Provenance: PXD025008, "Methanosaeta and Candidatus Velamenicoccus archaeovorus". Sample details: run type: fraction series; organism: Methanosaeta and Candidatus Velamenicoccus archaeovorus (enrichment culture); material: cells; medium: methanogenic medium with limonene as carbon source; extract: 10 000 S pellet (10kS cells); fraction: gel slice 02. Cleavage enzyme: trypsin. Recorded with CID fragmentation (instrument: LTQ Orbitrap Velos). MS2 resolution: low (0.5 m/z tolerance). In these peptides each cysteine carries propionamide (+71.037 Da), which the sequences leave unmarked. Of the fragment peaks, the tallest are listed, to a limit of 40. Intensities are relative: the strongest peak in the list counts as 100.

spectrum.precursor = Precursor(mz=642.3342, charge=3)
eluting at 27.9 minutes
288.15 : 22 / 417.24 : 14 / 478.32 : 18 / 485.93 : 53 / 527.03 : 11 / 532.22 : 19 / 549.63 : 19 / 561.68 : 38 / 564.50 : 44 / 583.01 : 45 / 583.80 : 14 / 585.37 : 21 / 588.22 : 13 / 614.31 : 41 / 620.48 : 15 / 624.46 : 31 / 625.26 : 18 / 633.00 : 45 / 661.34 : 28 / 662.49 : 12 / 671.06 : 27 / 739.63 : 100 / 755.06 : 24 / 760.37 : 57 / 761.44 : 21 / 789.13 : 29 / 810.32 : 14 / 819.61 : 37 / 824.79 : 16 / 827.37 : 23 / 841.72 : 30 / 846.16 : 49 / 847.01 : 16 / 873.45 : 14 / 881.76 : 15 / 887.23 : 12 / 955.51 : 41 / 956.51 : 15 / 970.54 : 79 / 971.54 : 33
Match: YANVHNQKPLVEDELR [confident, 99%]
Modifications: none | Elemental formula: C84H133N25O27 | Precursor error: +0.3 ppm | Explained intensity: 78% | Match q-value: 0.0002 | Stretches of unproven order: L15-R16
What each peak is: y2 = 288.15, y3 = 417.24, b8^2 = 478.32, y8^2 = 485.93, b9^2 = 527.03, y4 = 532.22, y14^3 = 564.50, b5 = 585.37, y15^3 = 588.22, y10^2 = 614.31, b11^2 = 633.00, y5 = 661.34, y5 iso1 = 662.49, y11^2 = 671.06, y12^2 = 739.63, b13^2 = 755.06, y6 = 760.37, y6 iso1 = 761.44, y13^2 = 789.13, b7-NH3 or b14-H2O^2 = 810.32, b14^2 = 819.61, b7 = 827.37, y14^2 = 846.16, y7 = 873.45, y15^2 = 881.76, b8 = 955.51, b8 iso1 = 956.51, y8 = 970.54, y8 iso1 = 971.54